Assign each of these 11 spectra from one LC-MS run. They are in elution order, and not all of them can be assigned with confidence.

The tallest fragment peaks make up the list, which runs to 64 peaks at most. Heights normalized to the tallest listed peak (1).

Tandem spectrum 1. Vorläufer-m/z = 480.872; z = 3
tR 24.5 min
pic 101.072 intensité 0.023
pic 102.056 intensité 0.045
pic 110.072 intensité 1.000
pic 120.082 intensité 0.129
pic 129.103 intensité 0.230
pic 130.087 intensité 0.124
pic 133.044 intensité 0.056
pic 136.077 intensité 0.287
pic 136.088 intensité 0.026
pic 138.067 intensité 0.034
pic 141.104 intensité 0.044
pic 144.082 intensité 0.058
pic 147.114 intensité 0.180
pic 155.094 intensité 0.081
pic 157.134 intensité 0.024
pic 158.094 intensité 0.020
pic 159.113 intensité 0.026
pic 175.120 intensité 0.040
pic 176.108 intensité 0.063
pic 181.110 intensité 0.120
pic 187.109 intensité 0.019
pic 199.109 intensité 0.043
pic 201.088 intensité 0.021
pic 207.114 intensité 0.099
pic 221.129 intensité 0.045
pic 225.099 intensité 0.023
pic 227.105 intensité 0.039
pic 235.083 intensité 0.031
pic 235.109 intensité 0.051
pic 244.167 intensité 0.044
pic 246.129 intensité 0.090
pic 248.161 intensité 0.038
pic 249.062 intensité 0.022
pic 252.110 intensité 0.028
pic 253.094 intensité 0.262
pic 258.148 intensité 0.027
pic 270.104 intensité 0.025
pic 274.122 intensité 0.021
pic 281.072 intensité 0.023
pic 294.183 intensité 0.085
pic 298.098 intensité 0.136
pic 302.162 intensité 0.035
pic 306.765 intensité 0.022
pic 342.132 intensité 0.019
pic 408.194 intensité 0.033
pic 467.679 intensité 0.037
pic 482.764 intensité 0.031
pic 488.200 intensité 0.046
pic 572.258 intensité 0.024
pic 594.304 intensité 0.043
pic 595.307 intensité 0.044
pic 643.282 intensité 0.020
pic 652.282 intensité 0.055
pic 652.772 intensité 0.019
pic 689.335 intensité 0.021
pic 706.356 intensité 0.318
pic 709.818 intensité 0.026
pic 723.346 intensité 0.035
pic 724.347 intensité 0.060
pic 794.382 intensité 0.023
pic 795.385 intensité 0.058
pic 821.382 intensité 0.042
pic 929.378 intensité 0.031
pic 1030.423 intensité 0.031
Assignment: HC(cam)LTGNDNVC(cam)TK with a sodium ion in place of a proton (+21.982 Da) (unlocalised)
ID confidence: fairly confident, 90%
Assigned peaks: [(147.114, "y1+"), (248.161, "y2+"), (408.194, "y3+"), (929.378, "y8+"), (1030.423, "y9+"), (572.258, "y10++"), (652.282, "y11++"), (298.098, "b2+"), (467.679, "b8++"), (129.103, "y1-H2O+"), (130.087, "y1-NH3+"), (270.104, "a2+"), (110.072, "imm H"), (133.044, "imm C(cam)")]

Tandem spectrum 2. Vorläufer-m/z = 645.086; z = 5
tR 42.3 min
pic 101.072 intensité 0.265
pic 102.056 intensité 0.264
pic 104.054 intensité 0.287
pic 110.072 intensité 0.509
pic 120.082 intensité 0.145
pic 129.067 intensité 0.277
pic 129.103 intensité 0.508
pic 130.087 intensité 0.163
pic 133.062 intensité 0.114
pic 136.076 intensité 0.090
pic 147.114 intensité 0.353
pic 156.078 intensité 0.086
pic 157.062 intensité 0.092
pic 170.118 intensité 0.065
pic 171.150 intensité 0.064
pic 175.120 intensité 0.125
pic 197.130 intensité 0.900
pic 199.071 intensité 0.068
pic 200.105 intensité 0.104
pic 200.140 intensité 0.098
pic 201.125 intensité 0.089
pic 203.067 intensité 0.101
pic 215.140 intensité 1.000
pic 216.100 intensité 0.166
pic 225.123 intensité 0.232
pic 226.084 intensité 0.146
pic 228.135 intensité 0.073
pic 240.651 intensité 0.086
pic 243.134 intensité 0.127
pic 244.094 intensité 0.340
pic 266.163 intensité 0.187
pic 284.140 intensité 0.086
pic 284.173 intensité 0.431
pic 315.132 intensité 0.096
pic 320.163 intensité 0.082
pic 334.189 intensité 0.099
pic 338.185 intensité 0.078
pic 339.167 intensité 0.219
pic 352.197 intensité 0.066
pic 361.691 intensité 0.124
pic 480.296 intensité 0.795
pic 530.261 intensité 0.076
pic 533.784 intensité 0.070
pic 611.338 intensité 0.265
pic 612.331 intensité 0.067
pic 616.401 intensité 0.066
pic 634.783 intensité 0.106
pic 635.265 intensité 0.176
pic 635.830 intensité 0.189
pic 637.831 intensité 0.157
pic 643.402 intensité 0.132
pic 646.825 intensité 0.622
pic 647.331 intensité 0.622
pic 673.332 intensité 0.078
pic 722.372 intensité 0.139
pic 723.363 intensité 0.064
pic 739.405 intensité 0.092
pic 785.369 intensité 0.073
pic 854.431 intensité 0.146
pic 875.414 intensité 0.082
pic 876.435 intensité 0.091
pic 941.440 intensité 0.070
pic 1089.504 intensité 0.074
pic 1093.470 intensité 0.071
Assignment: EINEESSHFTEGNKDQSGSDSSDQMPVHK at M+2
ID confidence: fairly confident, 85%
Assigned peaks: [(147.114, "y1+"), (284.173, "y2+"), (480.296, "y4+"), (240.651, "y4++"), (611.338, "y5+"), (739.405, "y6+"), (854.431, "y7+"), (941.440, "y8+"), (243.134, "b2+"), (129.103, "y1-H2O+"), (130.087, "y1-NH3+"), (266.163, "y2-H2O+"), (722.372, "y6-NH3+"), (361.691, "y6-NH3++"), (225.123, "b2-H2O+"), (339.167, "b3-H2O+"), (102.056, "a1+"), (215.140, "a2+"), (197.130, "int(PV)"), (200.140, "int(IN-CO)"), (203.067, "int(SD)"), (216.100, "int(QS)"), (226.084, "int(NE-H2O)"), (228.135, "int(IN)"), (244.094, "int(NE)"), (334.189, "int(PVH)"), (101.072, "imm Q"), (104.054, "imm M"), (110.072, "imm H"), (120.082, "imm F")]

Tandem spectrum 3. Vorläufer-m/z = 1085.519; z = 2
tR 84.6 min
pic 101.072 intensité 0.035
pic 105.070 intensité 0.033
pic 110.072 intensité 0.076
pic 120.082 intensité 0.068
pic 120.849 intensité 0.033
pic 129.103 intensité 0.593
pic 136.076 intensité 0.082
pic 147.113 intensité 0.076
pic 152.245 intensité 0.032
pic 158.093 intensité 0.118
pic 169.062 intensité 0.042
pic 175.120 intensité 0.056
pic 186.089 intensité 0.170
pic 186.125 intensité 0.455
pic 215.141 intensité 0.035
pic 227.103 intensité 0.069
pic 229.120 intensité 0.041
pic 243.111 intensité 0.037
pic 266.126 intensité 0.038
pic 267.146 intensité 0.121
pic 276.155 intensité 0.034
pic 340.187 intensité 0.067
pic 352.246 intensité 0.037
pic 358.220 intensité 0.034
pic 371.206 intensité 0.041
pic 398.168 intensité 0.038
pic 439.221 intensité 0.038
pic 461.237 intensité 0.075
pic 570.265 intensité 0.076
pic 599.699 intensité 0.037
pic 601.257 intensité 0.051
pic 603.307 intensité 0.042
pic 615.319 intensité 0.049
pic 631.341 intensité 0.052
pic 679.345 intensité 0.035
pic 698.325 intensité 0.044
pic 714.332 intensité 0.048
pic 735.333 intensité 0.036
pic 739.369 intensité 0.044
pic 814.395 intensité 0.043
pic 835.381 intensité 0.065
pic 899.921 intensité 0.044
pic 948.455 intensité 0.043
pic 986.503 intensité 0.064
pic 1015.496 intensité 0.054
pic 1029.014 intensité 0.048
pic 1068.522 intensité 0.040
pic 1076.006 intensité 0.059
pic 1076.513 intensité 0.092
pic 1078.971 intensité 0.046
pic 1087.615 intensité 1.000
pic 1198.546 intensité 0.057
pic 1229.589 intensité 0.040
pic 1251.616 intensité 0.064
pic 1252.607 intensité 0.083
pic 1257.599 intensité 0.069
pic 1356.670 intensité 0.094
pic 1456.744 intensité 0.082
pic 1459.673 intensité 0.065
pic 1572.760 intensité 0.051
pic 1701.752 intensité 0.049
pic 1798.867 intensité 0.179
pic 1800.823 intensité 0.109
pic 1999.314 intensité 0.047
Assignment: GPDWSGNVVQNSTILC(cam)HER at M+1
ID confidence: leaning, 65%
Assigned peaks: [(175.120, "y1+"), (601.257, "y4+"), (714.332, "y5+"), (1015.496, "y8+"), (1257.599, "y10+"), (1356.670, "y11+"), (158.093, "y1-NH3+"), (1076.006, "precursor-H2O++"), (1076.513, "precursor-NH3++"), (101.072, "imm Q"), (110.072, "imm H")]

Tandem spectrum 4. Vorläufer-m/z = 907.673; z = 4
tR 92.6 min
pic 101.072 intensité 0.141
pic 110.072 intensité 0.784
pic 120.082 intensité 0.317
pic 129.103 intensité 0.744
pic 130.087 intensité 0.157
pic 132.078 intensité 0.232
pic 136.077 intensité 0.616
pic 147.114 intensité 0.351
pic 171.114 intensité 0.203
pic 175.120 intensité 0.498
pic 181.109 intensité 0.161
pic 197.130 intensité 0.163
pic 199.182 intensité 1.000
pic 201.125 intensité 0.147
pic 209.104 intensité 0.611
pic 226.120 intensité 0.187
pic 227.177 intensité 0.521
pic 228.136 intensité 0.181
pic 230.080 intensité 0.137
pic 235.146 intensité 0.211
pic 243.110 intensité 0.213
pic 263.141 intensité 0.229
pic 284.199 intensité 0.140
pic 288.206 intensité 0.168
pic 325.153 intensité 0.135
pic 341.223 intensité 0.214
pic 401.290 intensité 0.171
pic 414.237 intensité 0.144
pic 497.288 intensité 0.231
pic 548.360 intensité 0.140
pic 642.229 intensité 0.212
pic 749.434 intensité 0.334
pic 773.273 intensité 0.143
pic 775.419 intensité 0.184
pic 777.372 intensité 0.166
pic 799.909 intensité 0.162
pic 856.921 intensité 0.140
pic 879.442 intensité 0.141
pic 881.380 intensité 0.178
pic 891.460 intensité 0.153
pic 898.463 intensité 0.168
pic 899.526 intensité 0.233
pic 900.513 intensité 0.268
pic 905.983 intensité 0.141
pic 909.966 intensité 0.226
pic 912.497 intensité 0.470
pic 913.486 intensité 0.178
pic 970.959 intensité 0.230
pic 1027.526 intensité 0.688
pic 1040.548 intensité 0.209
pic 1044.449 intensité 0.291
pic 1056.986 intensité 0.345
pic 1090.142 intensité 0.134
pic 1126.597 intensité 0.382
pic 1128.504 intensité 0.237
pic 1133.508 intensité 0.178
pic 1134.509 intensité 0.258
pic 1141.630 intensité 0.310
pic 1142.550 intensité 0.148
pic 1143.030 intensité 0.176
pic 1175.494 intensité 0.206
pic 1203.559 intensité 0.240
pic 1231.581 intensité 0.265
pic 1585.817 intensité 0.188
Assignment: LLNQGDKIDNDDGNGDNNDNNDKVDYSNFIIR at M+3
ID confidence: tentative, 55%
Runners-up: LLNQGDKIDNDDGN(deam)GDNNDNNDKVDYSNFIIR at M+2 (doubtful, 30%)
Assigned peaks, assuming the first: [(175.120, "y1+"), (288.206, "y2+"), (401.290, "y3+"), (548.360, "y4+"), (749.434, "y6+"), (912.497, "y7+"), (1027.526, "y8+"), (1126.597, "y9+"), (856.921, "y14++"), (970.959, "y16++"), (1056.986, "y18++"), (1133.508, "y30+++"), (227.177, "b2+"), (341.223, "b3+"), (199.182, "a2+"), (414.237, "int(GDKI)"), (101.072, "imm Q"), (120.082, "imm F"), (136.077, "imm Y")]

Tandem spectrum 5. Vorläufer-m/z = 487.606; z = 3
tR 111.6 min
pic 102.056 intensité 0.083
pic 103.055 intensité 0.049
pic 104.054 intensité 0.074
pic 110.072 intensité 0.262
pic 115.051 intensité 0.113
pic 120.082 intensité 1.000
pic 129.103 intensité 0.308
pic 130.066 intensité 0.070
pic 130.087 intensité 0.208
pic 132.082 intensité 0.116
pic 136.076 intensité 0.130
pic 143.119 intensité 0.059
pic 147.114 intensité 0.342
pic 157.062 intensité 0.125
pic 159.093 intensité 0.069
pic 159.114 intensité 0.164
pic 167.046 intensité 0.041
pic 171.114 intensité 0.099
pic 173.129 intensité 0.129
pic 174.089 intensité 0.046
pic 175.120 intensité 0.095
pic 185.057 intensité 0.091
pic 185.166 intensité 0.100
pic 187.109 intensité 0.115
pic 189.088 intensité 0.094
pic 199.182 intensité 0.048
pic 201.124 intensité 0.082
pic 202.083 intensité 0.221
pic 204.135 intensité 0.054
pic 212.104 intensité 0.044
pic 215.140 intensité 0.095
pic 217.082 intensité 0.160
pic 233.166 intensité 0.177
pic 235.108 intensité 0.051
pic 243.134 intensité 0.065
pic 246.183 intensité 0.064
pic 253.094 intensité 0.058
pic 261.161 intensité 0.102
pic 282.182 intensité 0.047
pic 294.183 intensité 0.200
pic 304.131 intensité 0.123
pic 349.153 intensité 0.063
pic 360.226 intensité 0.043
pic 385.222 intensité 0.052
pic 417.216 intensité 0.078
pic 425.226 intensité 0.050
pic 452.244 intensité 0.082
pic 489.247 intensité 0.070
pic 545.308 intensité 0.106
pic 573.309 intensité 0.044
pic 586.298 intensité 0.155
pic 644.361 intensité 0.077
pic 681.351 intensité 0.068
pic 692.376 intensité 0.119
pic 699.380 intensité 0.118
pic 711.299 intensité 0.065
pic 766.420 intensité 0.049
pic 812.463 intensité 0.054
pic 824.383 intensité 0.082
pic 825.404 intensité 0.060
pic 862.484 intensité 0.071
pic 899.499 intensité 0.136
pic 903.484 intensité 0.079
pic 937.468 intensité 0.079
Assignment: SNFLVSLISNHTK at M+1
ID confidence: confident, 99%
Assigned peaks: [(147.114, "y1+"), (385.222, "y3+"), (586.298, "y5+"), (699.380, "y6+"), (812.463, "y7+"), (899.499, "y8+"), (202.083, "b2+"), (349.153, "b3+"), (129.103, "y1-H2O+"), (130.087, "y1-NH3+"), (185.057, "b2-NH3+"), (174.089, "a2+"), (110.072, "imm H"), (120.082, "imm F")]

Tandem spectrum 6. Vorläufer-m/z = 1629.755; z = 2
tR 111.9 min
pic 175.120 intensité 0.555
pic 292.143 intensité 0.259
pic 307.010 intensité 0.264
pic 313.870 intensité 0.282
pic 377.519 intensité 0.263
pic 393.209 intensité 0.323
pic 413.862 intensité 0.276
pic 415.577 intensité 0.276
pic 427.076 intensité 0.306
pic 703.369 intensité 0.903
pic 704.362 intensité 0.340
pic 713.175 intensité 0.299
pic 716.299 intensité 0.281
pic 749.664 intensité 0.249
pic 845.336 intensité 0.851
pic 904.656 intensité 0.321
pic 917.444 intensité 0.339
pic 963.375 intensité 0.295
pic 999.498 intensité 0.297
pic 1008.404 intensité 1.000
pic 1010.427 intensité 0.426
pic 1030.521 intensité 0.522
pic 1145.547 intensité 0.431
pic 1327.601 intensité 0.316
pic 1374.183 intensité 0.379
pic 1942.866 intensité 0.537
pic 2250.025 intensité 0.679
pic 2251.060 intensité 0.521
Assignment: AHTENYEYPPIPSQ(deam)QELDDNNVPFFHR
ID confidence: doubtful, 35%
Runners-up: AHTENYEYPPIPSQQ(deam)ELDDNNVPFFHR (doubtful, 35%); AHTENYEYPPIPSQQELDDNNVPFFHR at M+1 (doubtful, 15%)
Assigned peaks, assuming the first: [(175.120, "y1+"), (703.369, "y5+"), (1030.521, "y8+"), (1145.547, "y9+"), (2251.060, "y19+"), (716.299, "b6+"), (845.336, "b7+"), (1008.404, "b8+"), (292.143, "b3-H2O+")]

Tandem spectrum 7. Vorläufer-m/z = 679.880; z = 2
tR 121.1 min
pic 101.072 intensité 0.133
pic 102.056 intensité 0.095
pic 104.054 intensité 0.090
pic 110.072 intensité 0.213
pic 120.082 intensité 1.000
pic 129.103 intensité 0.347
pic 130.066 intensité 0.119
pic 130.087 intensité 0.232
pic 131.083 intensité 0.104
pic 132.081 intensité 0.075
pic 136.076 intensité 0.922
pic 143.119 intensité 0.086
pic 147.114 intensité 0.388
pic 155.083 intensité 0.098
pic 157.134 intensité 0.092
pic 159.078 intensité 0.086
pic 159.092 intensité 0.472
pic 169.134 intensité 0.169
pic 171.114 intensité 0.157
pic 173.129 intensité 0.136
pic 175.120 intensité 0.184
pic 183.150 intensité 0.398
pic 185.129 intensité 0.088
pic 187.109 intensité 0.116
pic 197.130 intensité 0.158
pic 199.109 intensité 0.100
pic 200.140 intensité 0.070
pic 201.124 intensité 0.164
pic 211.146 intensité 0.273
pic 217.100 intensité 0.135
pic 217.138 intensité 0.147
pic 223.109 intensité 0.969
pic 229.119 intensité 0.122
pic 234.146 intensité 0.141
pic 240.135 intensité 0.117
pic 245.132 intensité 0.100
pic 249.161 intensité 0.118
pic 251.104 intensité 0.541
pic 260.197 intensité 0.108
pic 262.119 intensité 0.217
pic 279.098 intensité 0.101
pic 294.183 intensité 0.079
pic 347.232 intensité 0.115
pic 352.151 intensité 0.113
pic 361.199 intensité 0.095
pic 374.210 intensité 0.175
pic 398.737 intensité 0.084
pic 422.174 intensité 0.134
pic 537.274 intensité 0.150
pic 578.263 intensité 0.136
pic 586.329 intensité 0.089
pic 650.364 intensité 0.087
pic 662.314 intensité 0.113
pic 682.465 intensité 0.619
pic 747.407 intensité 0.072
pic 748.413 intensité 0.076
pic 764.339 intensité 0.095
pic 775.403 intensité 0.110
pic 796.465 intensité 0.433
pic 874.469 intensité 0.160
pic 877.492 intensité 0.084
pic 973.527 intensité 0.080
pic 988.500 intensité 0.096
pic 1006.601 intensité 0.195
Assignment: SYTPLPLYYLK at M+1
ID confidence: confident, 99%
Assigned peaks: [(147.114, "y1+"), (260.197, "y2+"), (586.329, "y4+"), (796.465, "y6+"), (398.737, "y6++"), (1006.601, "y8+"), (251.104, "b2+"), (352.151, "b3+"), (129.103, "y1-H2O+"), (130.087, "y1-NH3+"), (223.109, "a2+"), (374.210, "int(PLY)"), (537.274, "int(PLYY)"), (747.407, "int(PLPLYY)"), (136.076, "imm Y"), (748.413, "int(PLPLYY) M+1")]

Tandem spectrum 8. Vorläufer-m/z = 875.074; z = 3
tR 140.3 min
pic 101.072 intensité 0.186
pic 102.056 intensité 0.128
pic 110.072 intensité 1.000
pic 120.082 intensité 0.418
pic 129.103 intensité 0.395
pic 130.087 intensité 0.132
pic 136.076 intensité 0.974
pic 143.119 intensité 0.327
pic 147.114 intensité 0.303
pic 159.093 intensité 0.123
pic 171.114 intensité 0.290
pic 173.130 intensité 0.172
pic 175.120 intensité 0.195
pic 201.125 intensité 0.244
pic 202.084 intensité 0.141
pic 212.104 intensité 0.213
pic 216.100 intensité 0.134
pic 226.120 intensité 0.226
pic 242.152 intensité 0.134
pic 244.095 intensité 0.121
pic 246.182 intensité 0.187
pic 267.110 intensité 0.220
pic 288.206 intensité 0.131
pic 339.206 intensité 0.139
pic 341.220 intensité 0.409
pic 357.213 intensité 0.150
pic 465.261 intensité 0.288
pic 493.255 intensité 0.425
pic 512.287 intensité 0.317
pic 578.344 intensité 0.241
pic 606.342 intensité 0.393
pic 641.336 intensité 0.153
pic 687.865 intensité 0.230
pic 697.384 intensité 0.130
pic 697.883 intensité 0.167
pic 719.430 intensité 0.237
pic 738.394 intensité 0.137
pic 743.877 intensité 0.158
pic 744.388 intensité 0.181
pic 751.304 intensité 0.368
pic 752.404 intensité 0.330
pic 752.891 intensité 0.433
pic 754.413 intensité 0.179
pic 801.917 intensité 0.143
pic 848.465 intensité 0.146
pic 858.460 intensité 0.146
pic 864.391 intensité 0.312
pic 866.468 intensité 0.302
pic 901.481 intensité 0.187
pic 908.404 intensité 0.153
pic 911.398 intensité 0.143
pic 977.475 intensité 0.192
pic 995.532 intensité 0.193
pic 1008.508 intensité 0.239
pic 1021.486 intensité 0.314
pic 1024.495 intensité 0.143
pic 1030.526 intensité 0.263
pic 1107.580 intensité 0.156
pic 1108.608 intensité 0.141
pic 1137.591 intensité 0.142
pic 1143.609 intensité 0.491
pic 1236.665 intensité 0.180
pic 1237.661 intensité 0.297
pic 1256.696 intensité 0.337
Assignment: MTDLYHFIPNYSYIIGDTNC(cam)GK at M+1
ID confidence: leaning, 70%
Runners-up: MTDLYHFIPN(deam)YSYIIGDTNC(cam)GK (doubtful, 15%)
Assigned peaks, assuming the first: [(147.114, "y1+"), (751.304, "y7+"), (864.391, "y8+"), (977.475, "y9+"), (908.404, "b7+"), (1021.486, "b8+"), (129.103, "y1-H2O+"), (130.087, "y1-NH3+"), (110.072, "imm H"), (120.082, "imm F"), (136.076, "imm Y")]

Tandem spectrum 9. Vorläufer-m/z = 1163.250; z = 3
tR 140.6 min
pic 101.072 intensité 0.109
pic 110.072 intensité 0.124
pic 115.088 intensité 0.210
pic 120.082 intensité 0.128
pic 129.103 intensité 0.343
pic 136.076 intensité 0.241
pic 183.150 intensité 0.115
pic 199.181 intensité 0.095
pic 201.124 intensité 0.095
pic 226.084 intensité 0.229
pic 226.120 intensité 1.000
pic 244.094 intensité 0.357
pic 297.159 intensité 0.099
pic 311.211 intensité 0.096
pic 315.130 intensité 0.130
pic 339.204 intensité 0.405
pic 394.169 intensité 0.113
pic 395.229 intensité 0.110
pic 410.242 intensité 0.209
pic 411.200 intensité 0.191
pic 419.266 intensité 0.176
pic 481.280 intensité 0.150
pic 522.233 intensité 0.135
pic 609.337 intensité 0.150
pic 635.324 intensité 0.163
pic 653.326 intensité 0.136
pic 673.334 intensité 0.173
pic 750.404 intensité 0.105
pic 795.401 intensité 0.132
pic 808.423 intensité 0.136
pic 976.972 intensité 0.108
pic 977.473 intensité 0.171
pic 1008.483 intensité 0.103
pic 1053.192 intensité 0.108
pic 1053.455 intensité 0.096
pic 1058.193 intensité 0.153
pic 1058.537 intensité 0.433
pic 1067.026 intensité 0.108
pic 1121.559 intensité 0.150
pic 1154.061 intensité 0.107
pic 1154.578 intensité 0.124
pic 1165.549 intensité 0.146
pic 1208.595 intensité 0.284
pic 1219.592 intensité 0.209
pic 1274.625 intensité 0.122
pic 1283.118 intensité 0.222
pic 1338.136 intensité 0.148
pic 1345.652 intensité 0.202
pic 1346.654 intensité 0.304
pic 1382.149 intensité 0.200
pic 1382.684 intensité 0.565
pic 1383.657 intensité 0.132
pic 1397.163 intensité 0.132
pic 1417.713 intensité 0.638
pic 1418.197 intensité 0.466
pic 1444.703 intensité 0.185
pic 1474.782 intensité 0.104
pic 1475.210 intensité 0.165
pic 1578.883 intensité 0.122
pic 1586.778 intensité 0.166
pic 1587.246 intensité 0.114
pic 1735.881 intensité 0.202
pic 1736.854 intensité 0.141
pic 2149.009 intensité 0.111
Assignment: ENAPQIAAQQESAYNSAVGLVHSIEETTESGKK at M+1
ID confidence: fairly confident, 85%
Runners-up: ENAPQIAAQQESAYN(deam)SAVGLVHSIEETTESGKK (doubtful, 5%)
Assigned peaks, assuming the first: [(419.266, "y4+"), (750.404, "y7+"), (1008.483, "y9+"), (1121.559, "y10+"), (1208.595, "y11+"), (1345.652, "y12+"), (673.334, "y12++"), (1444.703, "y13+"), (1154.061, "y22++"), (1346.654, "y25++"), (1382.149, "y26++"), (1417.713, "y27++"), (1586.778, "y30++"), (1058.193, "y30+++"), (244.094, "b2+"), (315.130, "b3+"), (653.326, "b6+"), (795.401, "b8+"), (129.103, "y1-H2O+"), (1338.136, "y25-NH3++"), (226.084, "b2-H2O+"), (394.169, "b4-H2O+"), (522.233, "b5-H2O+"), (635.324, "b6-H2O+"), (339.204, "int(PQI)"), (410.242, "int(APQI)"), (411.200, "int(NAPQ)"), (609.337, "int(PQIAAQ)"), (101.072, "imm Q"), (110.072, "imm H"), (136.076, "imm Y"), (1058.537, "y30+++ M+1")]

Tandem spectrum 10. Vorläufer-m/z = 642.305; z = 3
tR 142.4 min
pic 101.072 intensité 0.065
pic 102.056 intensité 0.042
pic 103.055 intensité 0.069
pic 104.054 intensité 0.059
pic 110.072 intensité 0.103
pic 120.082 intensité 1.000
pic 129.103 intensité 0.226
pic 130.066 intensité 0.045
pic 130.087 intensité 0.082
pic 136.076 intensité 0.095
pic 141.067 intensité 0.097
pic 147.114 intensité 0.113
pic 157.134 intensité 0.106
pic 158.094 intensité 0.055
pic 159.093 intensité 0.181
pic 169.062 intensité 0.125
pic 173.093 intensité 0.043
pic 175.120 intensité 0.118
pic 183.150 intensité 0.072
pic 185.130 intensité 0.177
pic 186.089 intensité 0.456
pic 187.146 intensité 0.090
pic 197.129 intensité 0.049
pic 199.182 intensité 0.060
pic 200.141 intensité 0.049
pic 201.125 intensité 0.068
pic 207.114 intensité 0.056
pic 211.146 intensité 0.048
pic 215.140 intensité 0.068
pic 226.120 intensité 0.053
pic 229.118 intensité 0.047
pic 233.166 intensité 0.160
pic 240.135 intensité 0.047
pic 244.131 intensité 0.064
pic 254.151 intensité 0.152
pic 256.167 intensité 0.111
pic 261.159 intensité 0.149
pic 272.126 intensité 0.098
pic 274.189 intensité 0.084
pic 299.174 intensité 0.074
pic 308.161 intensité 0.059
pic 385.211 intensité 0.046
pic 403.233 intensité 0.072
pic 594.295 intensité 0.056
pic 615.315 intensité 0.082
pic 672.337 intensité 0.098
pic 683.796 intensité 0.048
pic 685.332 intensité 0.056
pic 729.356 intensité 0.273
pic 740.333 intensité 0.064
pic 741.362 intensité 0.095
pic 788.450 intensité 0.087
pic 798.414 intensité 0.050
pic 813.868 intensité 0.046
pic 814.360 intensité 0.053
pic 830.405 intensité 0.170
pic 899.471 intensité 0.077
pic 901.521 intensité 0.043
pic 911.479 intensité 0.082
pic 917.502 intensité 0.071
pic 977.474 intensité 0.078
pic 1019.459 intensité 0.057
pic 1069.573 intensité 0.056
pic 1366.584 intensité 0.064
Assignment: no reliable match

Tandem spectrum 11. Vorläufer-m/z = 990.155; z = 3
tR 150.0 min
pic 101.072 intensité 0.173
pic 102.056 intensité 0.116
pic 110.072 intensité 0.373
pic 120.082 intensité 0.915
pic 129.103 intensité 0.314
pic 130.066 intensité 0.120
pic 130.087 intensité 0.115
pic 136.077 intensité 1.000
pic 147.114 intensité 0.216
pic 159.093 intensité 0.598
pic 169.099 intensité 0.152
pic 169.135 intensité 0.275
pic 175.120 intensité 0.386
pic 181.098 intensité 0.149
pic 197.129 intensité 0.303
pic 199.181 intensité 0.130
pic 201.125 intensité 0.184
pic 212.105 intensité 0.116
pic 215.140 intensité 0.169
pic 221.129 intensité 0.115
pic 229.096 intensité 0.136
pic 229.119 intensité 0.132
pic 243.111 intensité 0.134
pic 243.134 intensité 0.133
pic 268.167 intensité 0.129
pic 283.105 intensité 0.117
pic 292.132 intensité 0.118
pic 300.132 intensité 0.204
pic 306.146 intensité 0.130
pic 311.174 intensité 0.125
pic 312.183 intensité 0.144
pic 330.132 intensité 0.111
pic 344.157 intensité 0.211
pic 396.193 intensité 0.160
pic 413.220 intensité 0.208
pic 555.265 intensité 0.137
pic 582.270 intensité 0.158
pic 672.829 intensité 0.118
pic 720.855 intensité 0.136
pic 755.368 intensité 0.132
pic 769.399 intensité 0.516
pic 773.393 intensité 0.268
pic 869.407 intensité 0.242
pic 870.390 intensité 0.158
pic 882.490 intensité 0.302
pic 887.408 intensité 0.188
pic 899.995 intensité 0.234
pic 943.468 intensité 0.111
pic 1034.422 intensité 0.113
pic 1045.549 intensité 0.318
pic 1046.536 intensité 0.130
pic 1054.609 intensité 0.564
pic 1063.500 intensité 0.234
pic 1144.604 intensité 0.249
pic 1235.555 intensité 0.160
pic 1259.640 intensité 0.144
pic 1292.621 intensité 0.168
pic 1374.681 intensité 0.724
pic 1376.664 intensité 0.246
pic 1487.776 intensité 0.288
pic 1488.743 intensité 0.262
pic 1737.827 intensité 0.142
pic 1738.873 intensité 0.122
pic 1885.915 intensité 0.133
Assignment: QNGLWSSNPVFSYIN(deam)DVYITINEHR at M+1
ID confidence: fairly confident, 90%
Assigned peaks: [(175.120, "y1+"), (312.183, "y2+"), (555.265, "y4+"), (769.399, "y6+"), (882.490, "y7+"), (1045.549, "y8+"), (1144.604, "y9+"), (1259.640, "y10+"), (1374.681, "y11+"), (1487.776, "y12+"), (1737.827, "y14+"), (243.111, "b2+"), (300.132, "b3+"), (413.220, "b4+"), (887.408, "b8+"), (212.105, "y3-H2O++"), (283.105, "b3-NH3+"), (396.193, "b4-NH3+"), (582.270, "b5-NH3+"), (869.407, "b8-H2O+"), (870.390, "b8-NH3+"), (101.072, "a1+"), (169.135, "int(PV-CO)"), (197.129, "int(PV)"), (201.125, "int(IN(deam)-CO)"), (215.140, "int(IT)"), (229.119, "int(IN(deam))"), (311.174, "int(NPV)"), (330.132, "int(N(deam)DV)"), (102.056, "imm E"), (110.072, "imm H"), (120.082, "imm F"), (136.077, "imm Y"), (159.093, "imm W")]

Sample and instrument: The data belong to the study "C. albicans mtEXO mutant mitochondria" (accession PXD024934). In terms of species, the sample is from Candida albicans. Recorded for this sample: material: isolated mitochondria; extract: FASP trypsin digest. Proteins were proteolysed with trypsin. Which instrument and fragmentation? LTQ Orbitrap Elite and HCD.